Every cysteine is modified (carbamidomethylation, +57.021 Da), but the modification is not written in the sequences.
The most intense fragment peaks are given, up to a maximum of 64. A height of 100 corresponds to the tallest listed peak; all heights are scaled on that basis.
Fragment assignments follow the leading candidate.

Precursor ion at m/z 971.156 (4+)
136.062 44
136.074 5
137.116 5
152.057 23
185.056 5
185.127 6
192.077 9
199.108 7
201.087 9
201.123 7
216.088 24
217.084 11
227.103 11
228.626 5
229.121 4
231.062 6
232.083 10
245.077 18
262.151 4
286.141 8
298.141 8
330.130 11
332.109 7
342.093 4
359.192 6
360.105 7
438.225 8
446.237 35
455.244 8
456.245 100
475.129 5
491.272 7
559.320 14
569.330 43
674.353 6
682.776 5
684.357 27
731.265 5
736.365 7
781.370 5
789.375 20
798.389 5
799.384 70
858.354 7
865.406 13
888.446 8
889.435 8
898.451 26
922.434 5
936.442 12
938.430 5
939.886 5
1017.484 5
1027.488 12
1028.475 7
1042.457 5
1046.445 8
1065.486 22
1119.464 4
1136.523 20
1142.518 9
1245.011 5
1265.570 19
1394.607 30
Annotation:
185.127	y1+
199.108	int. EP-CO
201.087	int. EA
201.123	int. EV-CO
217.084	int. ED-CO
227.103	int. EP
228.626	y4++
229.121	int. EV
231.062	int. DD
245.077	int. ED
286.141	b3+
298.141	int. PEA
330.130	int. EAE
342.093	int. EDD-H2O
359.192	y3+
360.105	int. EDD
456.245	y4+
475.129	int. DDED
491.272	int. PEAGK(+8.01)
569.330	y5+
684.357	y6+
736.365	b7+
781.370	y7-H2O+
799.384	y7+
865.406	b8+
898.451	y8+
936.442	b9+
1027.488	y9+
1028.475	y9+ isotope
1065.486	b10+
1136.523	b11+
1142.518	y10+
1265.570	b12+
1394.607	b13+
Peptide: ADVLEAHEAEAEEPEAGK(+8.01)S(+79.97)EAEDDEDEVDDLPSSR(+10.01)
Certainty: secure
Modifications: a heavy SILAC label on K18, phosphorylation on S19 and a heavy SILAC label on R35; Cleavages seen: 17 of 34; Protein match: Kinase suppressor of Ras 1 (KSR1, Q8IVT5); Observed mass: 3880.595 Da; Order not shown by the fragments: A1-V3, L4-H7, P14-E25

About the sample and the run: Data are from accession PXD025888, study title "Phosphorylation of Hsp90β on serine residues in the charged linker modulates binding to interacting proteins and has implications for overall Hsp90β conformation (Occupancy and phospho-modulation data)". The biological source of the sample is Homo sapiens. Note that the instrument was Orbitrap Fusion.